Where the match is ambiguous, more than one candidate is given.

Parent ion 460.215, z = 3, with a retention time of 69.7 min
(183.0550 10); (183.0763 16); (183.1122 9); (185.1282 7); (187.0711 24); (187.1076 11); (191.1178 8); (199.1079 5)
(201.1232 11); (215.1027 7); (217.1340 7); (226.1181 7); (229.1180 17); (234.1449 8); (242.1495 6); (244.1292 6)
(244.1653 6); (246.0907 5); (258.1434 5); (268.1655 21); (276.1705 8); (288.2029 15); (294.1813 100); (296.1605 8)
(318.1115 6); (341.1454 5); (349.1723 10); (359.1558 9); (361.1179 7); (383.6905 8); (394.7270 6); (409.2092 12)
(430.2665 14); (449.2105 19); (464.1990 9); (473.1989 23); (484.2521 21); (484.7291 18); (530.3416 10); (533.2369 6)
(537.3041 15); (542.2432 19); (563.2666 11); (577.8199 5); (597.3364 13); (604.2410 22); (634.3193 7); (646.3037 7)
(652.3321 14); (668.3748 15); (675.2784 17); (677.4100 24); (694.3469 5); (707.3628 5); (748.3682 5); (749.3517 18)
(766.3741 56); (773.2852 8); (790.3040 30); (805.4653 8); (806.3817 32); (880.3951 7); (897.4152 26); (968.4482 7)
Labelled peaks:
y2	294.1813
y6	766.3741
y7	897.4152
internal-DA	187.0711
internal-NDKD	473.1989
a3	268.1655
y7++	449.2105
y9++	542.2432
y6-NH3	749.3517
y8++	484.7291
internal-ID	229.1180
b2	183.0763
y4	537.3041
y5	652.3321
y3	409.2092
internal-ID-CO	201.1232
internal-DKD	359.1558
b3	296.1605
y2-H2O	276.1705
y6++	383.6905
y8	968.4482
internal-AI	185.1282
internal-MND	361.1179
y5-H2O	634.3193
y7-NH3	880.3951
internal-DK	244.1292
y9-H2O++	533.2369
internal-DAM	318.1115
y6-H2O	748.3682
internal-MN	246.0907
Likeliest peptide: (-18.01)-EAIDAMNDKDFK
Certainty: 70%
Other candidates: anything else (30%)
Neutral mass: 1377.623 Da

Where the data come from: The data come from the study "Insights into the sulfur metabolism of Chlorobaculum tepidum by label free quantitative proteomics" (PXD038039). Sample organism: Chlorobaculum tepidum TLS. Sample conditions: material: whole cell lysate; time: 40 hours post incubation. Digest: trypsin. How were the ions fragmented? By HCD.